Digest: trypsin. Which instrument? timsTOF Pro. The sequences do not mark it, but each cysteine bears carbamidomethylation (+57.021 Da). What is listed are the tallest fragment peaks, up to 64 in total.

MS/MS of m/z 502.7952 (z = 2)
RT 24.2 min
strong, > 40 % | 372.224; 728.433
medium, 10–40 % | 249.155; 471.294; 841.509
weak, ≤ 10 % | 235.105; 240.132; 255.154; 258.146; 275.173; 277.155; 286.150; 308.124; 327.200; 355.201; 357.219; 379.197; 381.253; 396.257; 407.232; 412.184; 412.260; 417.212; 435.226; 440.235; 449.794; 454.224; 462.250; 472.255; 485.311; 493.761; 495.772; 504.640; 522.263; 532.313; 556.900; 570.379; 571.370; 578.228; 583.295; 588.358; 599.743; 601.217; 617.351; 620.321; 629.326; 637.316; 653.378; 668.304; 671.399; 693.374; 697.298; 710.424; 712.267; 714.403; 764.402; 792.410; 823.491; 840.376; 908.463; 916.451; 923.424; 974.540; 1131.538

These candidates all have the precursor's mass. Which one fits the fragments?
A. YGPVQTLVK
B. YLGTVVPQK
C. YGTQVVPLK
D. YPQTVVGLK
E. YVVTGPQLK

Pick B, YLGTVVPQK. Matching the b and y ions to the spectrum gives 2 for A, 8 for B, 1 for C, 1 for D and 2 for E.

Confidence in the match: very strong
Fragment annotation:
| m/z | ion |
|---|---|
| 249.155 | a2 |
| 258.146 | y2-17 |
| 275.173 | y2 |
| 277.155 | b2 |
| 327.200 | y6-18(2+) |
| 355.201 | y3-17 |
| 372.224 | y3 |
| 407.232 | a4 |
| 412.260 | y8-18(2+) |
| 417.212 | b4-18 |
| 435.226 | b4 |
| 471.294 | y4 |
| 671.399 | y6 |
| 710.424 | y7-18 |
| 728.433 | y7 |
| 823.491 | y8-18 |
| 841.509 | y8 |